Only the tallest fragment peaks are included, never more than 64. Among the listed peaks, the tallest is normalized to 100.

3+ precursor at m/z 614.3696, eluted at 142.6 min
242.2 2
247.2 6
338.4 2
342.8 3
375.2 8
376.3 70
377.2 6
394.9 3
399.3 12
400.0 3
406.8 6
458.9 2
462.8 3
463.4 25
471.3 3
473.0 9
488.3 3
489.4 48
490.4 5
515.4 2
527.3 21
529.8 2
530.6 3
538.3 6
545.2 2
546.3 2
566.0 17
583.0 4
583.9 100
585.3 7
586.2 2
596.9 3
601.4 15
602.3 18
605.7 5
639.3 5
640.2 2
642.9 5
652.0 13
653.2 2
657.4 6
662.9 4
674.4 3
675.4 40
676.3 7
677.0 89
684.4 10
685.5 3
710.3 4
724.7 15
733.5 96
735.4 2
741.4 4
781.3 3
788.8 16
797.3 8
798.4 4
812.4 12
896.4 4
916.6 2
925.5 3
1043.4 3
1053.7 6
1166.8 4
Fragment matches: y1 = 376.3, y2 = 489.4, y3 = 675.4, y5 = 916.6, y5²⁺ = 458.9, y6²⁺ = 515.4, b3 = 545.2, b5 = 741.4, b6 = 812.4, b6²⁺ = 406.8, b7 = 925.5, b7²⁺ = 463.4, b8 = 1053.7, b9 = 1166.8, b9²⁺ = 583.9, b10²⁺ = 677.0, b11²⁺ = 733.5, y2-H2O = 471.3, y3-H2O = 657.4, b11-H2O²⁺ = 724.7, b3-H2O or b8²⁺ = 527.3, y1 M+1 = 377.2, y2 M+1 = 490.4, y3 M+1 = 676.3
Candidate: [TMT6plex]-AEDPVALQLWLK[TMT6plex] - near certain, 99%
Modifications: a TMT 6/10/11-plex tag on the N-terminus and a TMT 6/10/11-plex tag on K12; Elemental formula: C81[13C]8H143N17[15N]2O22; Calculated monoisotopic mass: 1840.0864 Da; Precursor error: +0.3 ppm; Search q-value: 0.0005; Protein match: Actin-binding protein F (PAPYR_115, A0ABQ8UXR4); Location: 442-453; Organism: Paratrimastix pyriformis; Neutral mass: 1840.087 Da

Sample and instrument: The sample is from Paratrimastix pyriformis. Protease used: trypsin. Fragmentation was carried out by CID, with Orbitrap Fusion as the instrument. Fragments were measured at unit resolution, so match them within 0.5 m/z.